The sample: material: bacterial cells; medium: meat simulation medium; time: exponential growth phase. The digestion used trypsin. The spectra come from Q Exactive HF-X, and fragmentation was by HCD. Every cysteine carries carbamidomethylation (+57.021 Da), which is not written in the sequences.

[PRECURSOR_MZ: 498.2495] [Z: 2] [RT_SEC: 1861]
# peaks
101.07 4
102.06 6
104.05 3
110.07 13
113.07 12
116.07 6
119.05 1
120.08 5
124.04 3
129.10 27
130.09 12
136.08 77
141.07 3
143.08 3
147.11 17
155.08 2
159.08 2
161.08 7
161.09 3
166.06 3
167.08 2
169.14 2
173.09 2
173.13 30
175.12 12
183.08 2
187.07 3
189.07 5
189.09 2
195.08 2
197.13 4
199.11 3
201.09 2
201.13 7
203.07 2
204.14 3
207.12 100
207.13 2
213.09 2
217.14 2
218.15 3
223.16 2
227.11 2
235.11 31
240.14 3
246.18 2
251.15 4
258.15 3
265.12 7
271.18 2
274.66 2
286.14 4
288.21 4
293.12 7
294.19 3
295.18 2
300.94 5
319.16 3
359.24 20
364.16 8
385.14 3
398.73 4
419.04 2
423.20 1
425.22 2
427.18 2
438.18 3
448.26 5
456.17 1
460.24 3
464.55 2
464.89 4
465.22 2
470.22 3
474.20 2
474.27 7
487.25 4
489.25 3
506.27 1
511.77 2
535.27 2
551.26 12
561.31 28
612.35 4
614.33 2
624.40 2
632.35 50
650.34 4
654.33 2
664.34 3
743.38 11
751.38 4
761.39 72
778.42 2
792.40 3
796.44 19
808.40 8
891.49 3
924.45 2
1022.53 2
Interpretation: AYEASDAIR, 99%
Modifications: none | Elemental formula: C42H66N12O16 | Precursor error: +12.5 ppm | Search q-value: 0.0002 | Protein match: Deoxyribose-phosphate aldolase (deoC, A0A5F0MBS3) | Residues: 76-84 | Organism: Carnobacterium divergens | Measured neutral mass: 994.484 Da
Fragment assignments:
mz,ion
102.06,imm E
136.08,imm Y
141.07,internal AS-H2O
159.08,internal AS
173.09,internal EA-CO
175.12,y(1)
183.08,internal EA-H2O
187.07,internal DA
201.09,internal EA
203.07,internal SD
207.12,a(2)
235.11,b(2)
265.12,internal YE-CO
271.18,y(2)-NH3
288.21,y(2)
293.12,internal YE
359.24,y(3)
364.16,b(3)
474.27,y(4)
489.25,precursor-H2O^2
561.31,y(5)
632.35,y(6)
743.38,y(7)-H2O
761.39,y(7)
924.45,y(8)